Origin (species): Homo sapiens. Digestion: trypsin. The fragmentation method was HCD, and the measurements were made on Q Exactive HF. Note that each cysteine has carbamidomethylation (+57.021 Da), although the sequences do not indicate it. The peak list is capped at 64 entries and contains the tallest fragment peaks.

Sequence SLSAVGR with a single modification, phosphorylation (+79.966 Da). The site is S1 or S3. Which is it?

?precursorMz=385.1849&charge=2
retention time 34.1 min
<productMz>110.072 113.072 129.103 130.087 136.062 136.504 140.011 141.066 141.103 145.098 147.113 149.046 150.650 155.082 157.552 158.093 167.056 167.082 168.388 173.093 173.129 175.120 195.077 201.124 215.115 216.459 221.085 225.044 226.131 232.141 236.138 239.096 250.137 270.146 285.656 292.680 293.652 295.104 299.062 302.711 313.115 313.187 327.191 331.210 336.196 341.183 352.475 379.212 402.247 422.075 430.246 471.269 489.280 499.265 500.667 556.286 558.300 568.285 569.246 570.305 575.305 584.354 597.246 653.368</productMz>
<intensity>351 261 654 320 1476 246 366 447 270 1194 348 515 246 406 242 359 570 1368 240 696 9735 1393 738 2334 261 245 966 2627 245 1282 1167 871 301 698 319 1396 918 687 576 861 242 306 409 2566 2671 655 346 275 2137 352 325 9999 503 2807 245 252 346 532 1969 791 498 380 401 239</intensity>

S3 bears the modification, and the peptide is SLS[Phospho]AVGR. The assignment to S3 agrees with b2 at 201.124 and y5 at 569.246, while the assignment to S1 does not.

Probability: 99%
Annotation: y1-17 = 158.093, a2 = 173.129, y1 = 175.120, b2 = 201.124, y2-17 = 215.115, y2 = 232.141, y5-98^2+ = 236.138, b3-98 = 270.146, y6-98^2+ = 292.680, y3 = 331.210, prec-98^2+ = 336.196, b4-98 = 341.183, y4 = 402.247, y5-98 = 471.269, y5 = 569.246, y6-98 = 584.354